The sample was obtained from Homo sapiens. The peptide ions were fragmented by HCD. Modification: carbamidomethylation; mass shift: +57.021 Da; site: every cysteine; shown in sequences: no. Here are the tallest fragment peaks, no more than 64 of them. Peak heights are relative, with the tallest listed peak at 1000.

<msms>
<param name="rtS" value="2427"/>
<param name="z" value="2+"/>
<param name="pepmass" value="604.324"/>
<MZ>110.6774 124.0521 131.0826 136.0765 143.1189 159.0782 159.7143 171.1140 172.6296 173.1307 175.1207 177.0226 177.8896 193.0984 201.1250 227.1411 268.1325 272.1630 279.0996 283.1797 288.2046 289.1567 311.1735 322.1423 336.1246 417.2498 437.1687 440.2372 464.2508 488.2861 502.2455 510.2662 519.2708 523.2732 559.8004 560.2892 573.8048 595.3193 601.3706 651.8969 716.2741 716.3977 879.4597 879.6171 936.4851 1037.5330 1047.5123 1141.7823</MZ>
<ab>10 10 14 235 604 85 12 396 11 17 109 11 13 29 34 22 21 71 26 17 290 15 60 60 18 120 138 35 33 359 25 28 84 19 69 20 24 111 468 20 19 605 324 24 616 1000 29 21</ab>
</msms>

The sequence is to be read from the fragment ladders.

Precursor: m/z 604.324; charge: 2+; neutral mass: 1206.633 Da.

We read the y series from the C-terminus, starting from water plus a proton (19.018):
y1 175.1207: +156.1029 = R
y2 288.2046: +113.0839 = L/I
y3 417.2498: +129.0452 = E
y4 488.2861: +71.0363 = A
y5 601.3706: +113.0845 = L/I
y6 716.3977: +115.0271 = D
y7 879.4597: +163.0620 = Y
y8 936.4851: +57.0254 = G
y9 1037.5330: +101.0479 = T
From the last y ion to the whole peptide (MH+): 170.11 = possibly A + V, or G + L/I

b ions read from the N-terminal end; the starting point is a proton (1.007):
b2 171.1140: +170.1067 = possibly A + V, or G + L/I
b3 272.1630: +101.0490 = T

These singly charged ions give only part of the sequence: [gap 170.1067]TGYDLAELR. L = Leu or Ile.

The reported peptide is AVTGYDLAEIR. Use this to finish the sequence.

Gap 170.1067 -> AV (170.106)
The whole peptide comes to 1206.624 Da, against 1206.633 measured.

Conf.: firm
Marked peaks: 131.08 int(TG-CO), 136.08 imm(Y), 143.12 a(2), 159.08 int(TG), 171.11 b(2), 173.13 int(VT-CO), 175.12 y(1), 201.13 int(VT), 272.16 b(3), 279.10 int(YD), 288.20 y(2), 311.17 b(4)-H2O, 322.14 int(TGY), 417.25 y(3), 437.17 int(TGYD), 440.24 y(7)++, 488.29 y(4), 510.27 y(9)-H2O++, 519.27 y(9)++, 559.80 y(10)-H2O++, 560.29 y(10)-NH3++, 595.32 precursor-H2O++, 601.37 y(5), 716.40 y(6), 879.46 y(7), 936.49 y(8), 1037.53 y(9)